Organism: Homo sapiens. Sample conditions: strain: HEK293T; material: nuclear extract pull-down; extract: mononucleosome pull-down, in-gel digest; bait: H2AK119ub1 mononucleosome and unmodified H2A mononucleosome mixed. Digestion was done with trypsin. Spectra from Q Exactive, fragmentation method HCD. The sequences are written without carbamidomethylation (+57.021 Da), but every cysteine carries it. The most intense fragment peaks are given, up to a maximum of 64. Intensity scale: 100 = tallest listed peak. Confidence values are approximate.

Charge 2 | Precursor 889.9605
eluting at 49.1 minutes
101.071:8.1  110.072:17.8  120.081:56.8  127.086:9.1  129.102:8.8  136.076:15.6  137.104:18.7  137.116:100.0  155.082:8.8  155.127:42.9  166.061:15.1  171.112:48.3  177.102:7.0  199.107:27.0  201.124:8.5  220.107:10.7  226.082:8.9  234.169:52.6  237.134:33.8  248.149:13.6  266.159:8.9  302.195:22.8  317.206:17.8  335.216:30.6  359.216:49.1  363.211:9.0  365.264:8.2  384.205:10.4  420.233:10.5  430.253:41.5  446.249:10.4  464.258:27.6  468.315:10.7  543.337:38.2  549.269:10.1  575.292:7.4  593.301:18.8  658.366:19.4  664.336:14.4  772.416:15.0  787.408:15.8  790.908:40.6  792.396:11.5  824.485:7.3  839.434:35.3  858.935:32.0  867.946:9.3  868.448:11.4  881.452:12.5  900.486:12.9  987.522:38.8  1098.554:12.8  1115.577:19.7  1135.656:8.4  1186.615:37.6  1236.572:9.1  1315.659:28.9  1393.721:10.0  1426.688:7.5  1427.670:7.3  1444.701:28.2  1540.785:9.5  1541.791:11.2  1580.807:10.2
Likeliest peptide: TPK(+8)EEAQSLEDLAGFK(+8)
ID confidence: firm, 99%
Modified residues: a heavy SILAC label on K3 and a heavy SILAC label on K16
Formula: C65[13C]12H123N15[15N]4O28
Precursor mass error: -0.3 ppm
Share of listed intensity explained: 76%
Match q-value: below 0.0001
Measured neutral mass: 1777.906 Da
Residues the ladder does not order: none
Assigned peaks: imm Q at 101.07 | imm F at 120.08 | y1-H2O at 137.12 | y1 at 155.13 | a2 at 171.11 | b2 at 199.11 | int SL at 201.12 | int PK(+8) at 234.17 | int K(+8)E-H2O at 248.15 | int K(+8)E at 266.16 | y2 at 302.20 | b3-H2O at 317.21 | b3 at 335.22 | y3 at 359.22 | int PK(+8)E at 363.21 | y4 at 430.25 | b4-H2O at 446.25 | b4 at 464.26 | y5 at 543.34 | b5-H2O at 575.29 | b5 at 593.30 | y6 at 658.37 | b6 at 664.34 | y7 at 787.41 | y14 2+ at 790.91 | b7 at 792.40 | y15 2+ at 839.43 | p-NH3 2+ at 881.45 | y8 at 900.49 | y9 at 987.52 | y10-NH3 at 1098.55 | y10 at 1115.58 | y11 at 1186.62 | b11 at 1236.57 | y12 at 1315.66 | y13-H2O at 1426.69 | y13-NH3 at 1427.67 | y13 at 1444.70 | y14 at 1580.81